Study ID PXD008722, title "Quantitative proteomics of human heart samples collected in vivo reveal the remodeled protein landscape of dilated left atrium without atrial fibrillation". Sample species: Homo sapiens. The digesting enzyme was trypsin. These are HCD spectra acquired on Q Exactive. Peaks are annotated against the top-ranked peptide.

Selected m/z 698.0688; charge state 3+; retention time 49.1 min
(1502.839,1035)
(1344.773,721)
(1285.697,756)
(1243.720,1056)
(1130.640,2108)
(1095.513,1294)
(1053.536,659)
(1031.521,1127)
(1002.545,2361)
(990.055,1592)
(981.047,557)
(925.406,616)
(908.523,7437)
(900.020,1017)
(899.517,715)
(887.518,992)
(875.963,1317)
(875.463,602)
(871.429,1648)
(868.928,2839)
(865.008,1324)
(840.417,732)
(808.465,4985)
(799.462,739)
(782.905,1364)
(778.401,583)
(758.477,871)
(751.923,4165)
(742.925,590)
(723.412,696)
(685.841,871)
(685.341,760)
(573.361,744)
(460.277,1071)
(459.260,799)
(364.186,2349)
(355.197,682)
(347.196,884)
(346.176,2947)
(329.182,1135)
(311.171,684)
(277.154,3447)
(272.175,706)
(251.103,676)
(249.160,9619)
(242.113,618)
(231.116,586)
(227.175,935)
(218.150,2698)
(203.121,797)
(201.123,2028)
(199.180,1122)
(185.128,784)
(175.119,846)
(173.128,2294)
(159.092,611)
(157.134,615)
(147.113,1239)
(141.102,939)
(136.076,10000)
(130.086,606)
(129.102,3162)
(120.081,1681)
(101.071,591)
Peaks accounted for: y1 +K (147.11), y2 +A (218.15), y3 +E (347.20), y4 +L (460.28), y5 +L (573.36), y7 +GK (758.48), y8 +E (887.52), y9 +D (1002.55), y10 +K (1130.64), y11 +L (1243.72), y12 +T (1344.77), y13++ +T (723.41), y14 +G (1502.84), y14++ (751.92), y15++ +L (808.47), y16++ +I (865.01), y17++ +S (908.52), y18++ +Y (990.06), b2 +LY (277.15), b3 +S (364.19), y1-H2O (129.10), y1-NH3 (130.09), y2-NH3 (201.12), y3-H2O (329.18), y14-H2O++ (742.93), y15-H2O++ (799.46), y17-H2O++ (899.52), y18-H2O++ (981.05), b3-H2O (346.18), b4-H2O (459.26), a2 (249.16), int(IL-CO) (199.18), int(IL) (227.18), int(YS) (251.10), Y immonium (136.08), y17-H2O++ isotope (900.02)
Sequence: LYSILGTTLKDEGKLLEAK
Posterior probability: 99%
Modified residues: none | Intensity explained: 74% | Protein match: WD repeat-containing protein 1 (WDR1, O75083) | Position in protein: 471-489 | Species: Homo sapiens | Observed mass: 2091.185 Da | Order taken from the database: G13-K14